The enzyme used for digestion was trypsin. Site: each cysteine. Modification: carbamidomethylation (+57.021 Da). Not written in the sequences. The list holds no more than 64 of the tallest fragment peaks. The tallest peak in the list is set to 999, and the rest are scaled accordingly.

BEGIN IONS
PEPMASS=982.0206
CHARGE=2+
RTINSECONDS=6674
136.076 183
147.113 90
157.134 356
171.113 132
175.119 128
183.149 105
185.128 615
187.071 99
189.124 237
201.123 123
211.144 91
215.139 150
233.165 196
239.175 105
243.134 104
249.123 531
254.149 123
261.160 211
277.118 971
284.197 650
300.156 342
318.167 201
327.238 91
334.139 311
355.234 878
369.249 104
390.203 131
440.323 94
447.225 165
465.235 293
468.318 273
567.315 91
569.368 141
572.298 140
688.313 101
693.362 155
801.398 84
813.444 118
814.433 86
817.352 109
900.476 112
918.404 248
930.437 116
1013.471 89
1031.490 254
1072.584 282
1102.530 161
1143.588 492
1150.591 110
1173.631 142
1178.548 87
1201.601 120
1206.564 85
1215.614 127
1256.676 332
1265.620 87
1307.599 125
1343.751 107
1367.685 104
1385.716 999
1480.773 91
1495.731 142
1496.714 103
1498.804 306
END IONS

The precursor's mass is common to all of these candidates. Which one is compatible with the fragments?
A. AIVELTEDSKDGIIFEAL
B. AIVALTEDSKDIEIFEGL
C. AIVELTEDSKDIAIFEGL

B fits best. The counts of b and y ions that match are 3 for A, 19 for B and 9 for C.

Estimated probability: 0.99
Assigned peaks: b13 (1385.72) | internal FE (277.12) | b4 (355.23) | b3 (284.20) | b2 (185.13) | internal FE-CO (249.12) | b11 (1143.59) | a2 (157.13) | y3-H2O (300.16) | b12 (1256.68) | internal FEG (334.14) | b14 (1498.80) | y4 (465.24) | b5 (468.32) | y2 (189.12) | internal IF (261.16) | y3 (318.17) | internal IF-CO (233.17) | y4-H2O (447.23) | b13 2+ (693.36) | internal LT (215.14) | y13 (1495.73) | b6 (569.37) | b11 2+ (572.30) | y2-H2O (171.11) | internal EIF (390.20) | b8 (813.44) | b9 (900.48) | y10 (1150.59) | internal IE (243.13) | internal EG (187.07) | a5 (440.32) | a4 (327.24) | y11 (1265.62) | b15-H2O 2+ (814.43)